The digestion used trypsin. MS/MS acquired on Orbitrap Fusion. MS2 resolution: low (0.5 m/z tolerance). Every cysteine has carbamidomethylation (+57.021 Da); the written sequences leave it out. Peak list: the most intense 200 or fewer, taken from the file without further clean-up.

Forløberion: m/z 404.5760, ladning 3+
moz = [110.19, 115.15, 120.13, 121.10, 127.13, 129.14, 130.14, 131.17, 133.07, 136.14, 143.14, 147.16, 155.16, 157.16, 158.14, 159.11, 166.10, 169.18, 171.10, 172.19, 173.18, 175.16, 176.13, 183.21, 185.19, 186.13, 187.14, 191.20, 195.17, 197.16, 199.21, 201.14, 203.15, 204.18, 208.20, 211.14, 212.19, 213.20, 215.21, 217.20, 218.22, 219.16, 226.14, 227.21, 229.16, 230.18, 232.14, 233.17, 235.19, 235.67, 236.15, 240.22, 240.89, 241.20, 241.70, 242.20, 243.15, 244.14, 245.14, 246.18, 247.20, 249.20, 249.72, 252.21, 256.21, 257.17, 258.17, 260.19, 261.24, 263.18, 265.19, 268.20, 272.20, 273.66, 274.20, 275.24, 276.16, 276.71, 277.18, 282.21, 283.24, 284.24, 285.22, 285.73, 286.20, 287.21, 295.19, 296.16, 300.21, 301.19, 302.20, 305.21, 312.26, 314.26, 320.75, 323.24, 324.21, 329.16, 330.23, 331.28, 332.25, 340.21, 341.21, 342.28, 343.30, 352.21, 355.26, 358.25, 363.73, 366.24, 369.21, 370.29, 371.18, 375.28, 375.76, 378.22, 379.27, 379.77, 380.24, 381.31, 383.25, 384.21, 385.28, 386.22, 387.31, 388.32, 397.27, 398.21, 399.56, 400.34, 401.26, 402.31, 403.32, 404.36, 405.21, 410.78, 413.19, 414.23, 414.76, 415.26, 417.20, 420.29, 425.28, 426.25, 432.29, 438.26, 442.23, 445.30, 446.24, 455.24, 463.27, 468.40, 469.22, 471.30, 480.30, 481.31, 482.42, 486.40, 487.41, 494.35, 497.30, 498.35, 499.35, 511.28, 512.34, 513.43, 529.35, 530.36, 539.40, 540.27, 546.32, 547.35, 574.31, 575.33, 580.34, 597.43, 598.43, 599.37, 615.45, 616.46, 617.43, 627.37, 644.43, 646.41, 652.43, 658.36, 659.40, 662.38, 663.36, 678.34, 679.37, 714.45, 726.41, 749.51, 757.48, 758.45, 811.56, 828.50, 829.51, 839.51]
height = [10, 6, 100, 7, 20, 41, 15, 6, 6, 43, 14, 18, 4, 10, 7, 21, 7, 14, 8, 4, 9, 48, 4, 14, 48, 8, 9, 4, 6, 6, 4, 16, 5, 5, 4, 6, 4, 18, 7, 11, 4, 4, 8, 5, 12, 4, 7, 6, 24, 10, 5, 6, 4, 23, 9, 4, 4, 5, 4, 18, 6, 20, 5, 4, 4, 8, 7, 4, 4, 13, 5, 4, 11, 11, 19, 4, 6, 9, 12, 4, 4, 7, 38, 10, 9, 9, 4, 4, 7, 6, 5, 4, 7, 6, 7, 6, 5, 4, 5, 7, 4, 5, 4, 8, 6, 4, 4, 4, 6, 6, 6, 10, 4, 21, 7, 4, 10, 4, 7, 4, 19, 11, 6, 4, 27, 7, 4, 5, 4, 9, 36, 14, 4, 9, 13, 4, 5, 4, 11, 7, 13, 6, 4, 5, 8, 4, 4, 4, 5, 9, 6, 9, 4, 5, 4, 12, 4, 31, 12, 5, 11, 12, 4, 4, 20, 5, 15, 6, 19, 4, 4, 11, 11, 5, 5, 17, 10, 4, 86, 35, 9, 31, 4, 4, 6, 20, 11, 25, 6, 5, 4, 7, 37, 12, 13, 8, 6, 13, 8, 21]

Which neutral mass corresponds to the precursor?
Mass (neutral) 1210.706 Da, computed as (m/z − 1.00728) × 3.

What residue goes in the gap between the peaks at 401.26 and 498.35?
Taking the difference yields 97.09, in agreement with proline (P), residue mass 97.05.

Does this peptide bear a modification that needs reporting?
Negative.

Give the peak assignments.
175.16 = y1 +R; 274.20 = y2 +V; 387.31 = y3 +L; 486.40 = y4 +V; 615.45 = y5 +E; 714.45 = y6 +V; 811.56 = y7 +P; 159.11 = b2 +TG; 401.26 = b4 +KN; 201.14 = b4^2; 498.35 = b5 +P; 726.41 = b7 +VE; 157.16 = y1-H2O; 370.29 = y3-NH3; 468.40 = y4-H2O; 383.25 = b4-H2O; 597.43 = b6 or y5-H2O; 388.32 = y3 M+1; 402.31 = b4 M+1; 487.41 = y4 M+1; 499.35 = b5 M+1; 616.46 = y5 M+1

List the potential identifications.
#1 TGKNPVEVLVR [0.99]

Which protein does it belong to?
Small ribosomal subunit protein uS7 (rps7, A9A467), residues 99 to 109.